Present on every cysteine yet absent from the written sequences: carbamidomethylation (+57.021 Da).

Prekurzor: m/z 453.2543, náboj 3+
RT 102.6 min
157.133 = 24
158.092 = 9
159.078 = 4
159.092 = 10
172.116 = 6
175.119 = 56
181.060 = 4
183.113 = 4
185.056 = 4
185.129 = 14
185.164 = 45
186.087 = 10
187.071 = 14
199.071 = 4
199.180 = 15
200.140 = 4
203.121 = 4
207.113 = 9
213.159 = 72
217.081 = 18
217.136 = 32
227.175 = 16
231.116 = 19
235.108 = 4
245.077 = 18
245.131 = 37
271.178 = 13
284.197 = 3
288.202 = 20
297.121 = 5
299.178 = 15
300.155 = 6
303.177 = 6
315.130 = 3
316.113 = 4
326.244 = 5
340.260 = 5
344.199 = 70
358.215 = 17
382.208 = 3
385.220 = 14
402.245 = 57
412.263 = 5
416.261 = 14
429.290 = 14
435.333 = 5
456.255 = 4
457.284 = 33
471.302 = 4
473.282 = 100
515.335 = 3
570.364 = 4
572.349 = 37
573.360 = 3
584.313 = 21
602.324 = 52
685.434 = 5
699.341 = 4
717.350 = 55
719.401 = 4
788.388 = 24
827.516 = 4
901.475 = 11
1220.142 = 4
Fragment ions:
175.119 y1+ +R
288.202 y2+ +I
402.245 y3+ +N
473.282 y4+ +A
602.324 y5+ +E
717.350 y6+ +D
788.388 y7+ +A
901.475 y8+ +L
213.159 b2+ +IV
344.199 b3+ +M
457.284 b4+ +L
570.364 b5+ +L
158.092 y1-NH3+
271.178 y2-NH3+
385.220 y3-NH3+
456.255 y4-NH3+
584.313 y5-H2O+
699.341 y6-H2O+
185.164 a2+
429.290 a4+
157.133 internal-LA-CO
159.078 internal-AD-CO
185.129 internal-LA
186.087 internal-AN
187.071 internal-AD
199.180 internal-LL-CO
203.121 internal-VM-CO
217.081 internal-DE-CO
217.136 internal-ML-CO
227.175 internal-LL
231.116 internal-VM
245.077 internal-DE
245.131 internal-ML
297.121 internal-EAN-H2O
300.155 internal-LAD
315.130 internal-EAN
316.113 internal-ADE
358.215 internal-MLL
Interpretation: IVMLLADEANIR, probability 99%
Explained intensity: 84%; Cleavages seen: 10 of 11; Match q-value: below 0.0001; Species: Ruegeria pomeroyi; Measured neutral mass: 1356.741 Da; Order not fixed by the main ion series: I1-V2

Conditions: Species listed for the study: Alteromonas macleodii and Ruegeria pomeroyi DSS-3. The sample: strain: DSS-3; material: cells; medium: acetate. Protease for the digest: trypsin. Instrument for these spectra: Orbitrap Fusion.